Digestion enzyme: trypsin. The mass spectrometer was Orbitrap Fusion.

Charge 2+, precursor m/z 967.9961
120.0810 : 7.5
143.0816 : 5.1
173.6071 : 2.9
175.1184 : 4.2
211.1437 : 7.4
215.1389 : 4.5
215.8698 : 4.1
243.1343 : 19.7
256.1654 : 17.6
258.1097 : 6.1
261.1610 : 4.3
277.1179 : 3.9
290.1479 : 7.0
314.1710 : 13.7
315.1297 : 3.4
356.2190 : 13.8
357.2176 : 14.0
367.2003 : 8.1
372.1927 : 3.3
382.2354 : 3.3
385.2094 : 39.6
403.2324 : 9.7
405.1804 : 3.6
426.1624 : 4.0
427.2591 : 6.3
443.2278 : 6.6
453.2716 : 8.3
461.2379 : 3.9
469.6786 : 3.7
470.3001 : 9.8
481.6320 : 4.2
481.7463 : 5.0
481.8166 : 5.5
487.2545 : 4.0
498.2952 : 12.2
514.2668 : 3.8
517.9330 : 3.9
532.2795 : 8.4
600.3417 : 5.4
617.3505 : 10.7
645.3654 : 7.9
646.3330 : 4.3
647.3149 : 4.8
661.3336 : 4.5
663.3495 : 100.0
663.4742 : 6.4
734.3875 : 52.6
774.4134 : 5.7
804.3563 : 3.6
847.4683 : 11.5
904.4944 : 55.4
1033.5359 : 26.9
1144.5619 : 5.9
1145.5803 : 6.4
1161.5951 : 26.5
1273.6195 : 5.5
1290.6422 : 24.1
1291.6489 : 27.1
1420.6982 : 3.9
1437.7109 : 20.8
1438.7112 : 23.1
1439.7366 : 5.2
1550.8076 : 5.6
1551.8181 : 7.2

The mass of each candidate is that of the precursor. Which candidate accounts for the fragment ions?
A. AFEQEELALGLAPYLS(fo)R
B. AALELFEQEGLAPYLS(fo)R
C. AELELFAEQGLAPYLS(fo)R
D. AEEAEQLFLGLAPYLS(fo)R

Result: B, AALELFEQEGLAPYLS(fo)R. Match counts for b and y ions: 7 for A, 18 for B, 10 for C and 7 for D.

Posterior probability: 0.90
Peak assignments:
ion	m/z
imm. F	120.0810
b2	143.0816
y1	175.1184
int(LE-28)	215.1389
int(LE)	243.1343
b3	256.1654
int(EQ)	258.1097
int(LF)	261.1610
int(FE)	277.1179
y2	290.1479
int(ALE)	314.1710
int(QEG)	315.1297
int(LEL)	356.2190
a4	357.2176
b4-18	367.2003
b4	385.2094
y3	403.2324
int(FEQ)	405.1804
int(ALEL)	427.2591
a5	470.3001
b5	498.2952
b6	645.3654
y5	663.3495
y6	734.3875
b7	774.4134
y7	847.4683
y8	904.4944
y9	1033.5359
y10-17	1144.5619
y10	1161.5951
y11-17	1273.6195
y11	1290.6422
y11 13C	1291.6489
y12	1437.7109
y12 13C	1438.7112
y13	1550.8076
y13 13C	1551.8181